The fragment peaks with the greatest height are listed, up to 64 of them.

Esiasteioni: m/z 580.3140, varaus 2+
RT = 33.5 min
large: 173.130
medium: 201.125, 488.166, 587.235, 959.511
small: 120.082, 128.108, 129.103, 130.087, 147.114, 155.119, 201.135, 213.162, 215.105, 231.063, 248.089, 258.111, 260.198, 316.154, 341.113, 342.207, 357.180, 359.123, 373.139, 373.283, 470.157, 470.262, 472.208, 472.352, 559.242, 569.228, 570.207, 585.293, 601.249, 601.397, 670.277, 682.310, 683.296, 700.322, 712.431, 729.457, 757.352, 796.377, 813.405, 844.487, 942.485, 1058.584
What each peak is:
147.114  y(1) +K
260.198  y(2) +I
373.283  y(3) +L
472.352  y(4) +V
601.397  y(5) +E
729.457  y(6) +Q
844.487  y(7) +D
959.511  y(8) +D
1058.584  y(9) +V
201.125  b(2) +TV
316.154  b(3) +D
559.242  b(5) +DQ
129.103  y(1)-H2O
130.087  y(1)-NH3
712.431  y(6)-NH3
942.485  y(8)-NH3
670.277  b(6)-H2O
173.130  a(2)
213.162  int. VL
215.105  int. VD
231.063  int. DD
258.111  int. QE
342.207  int. EVL
357.180  int. QEV
359.123  int. DDQ
373.139  int. DQE
470.262  int. QEVL
472.208  int. DQEV
488.166  int. DDQE
Rank 1: TVDDQEVLIK, 99%
Modified residues: none
Molecular formula: C50H86N12O19
Error: +0.2 ppm
Intensity explained: 83%
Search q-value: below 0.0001
Protein's organism: Trichoplusia ni
Neutral mass: 1158.613 Da

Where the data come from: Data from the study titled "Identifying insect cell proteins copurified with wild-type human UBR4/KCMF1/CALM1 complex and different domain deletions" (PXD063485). Sample source (organism): Trichoplusia ni. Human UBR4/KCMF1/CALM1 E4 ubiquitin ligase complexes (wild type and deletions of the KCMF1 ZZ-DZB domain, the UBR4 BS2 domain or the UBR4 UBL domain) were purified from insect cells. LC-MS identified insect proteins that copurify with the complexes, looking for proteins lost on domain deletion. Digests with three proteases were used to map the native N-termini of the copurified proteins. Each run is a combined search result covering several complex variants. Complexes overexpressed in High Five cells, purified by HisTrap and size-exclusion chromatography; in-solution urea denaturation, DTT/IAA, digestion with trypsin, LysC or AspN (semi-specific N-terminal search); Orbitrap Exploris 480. The sample: strain: High Five cells; material: purified recombinant human UBR4/KCMF1/CALM1 complex with copurified insect proteins; extract: HisTrap affinity and size-exclusion purification. Digested with trypsin. Instrument: Orbitrap Exploris 480 (fragmentation by HCD).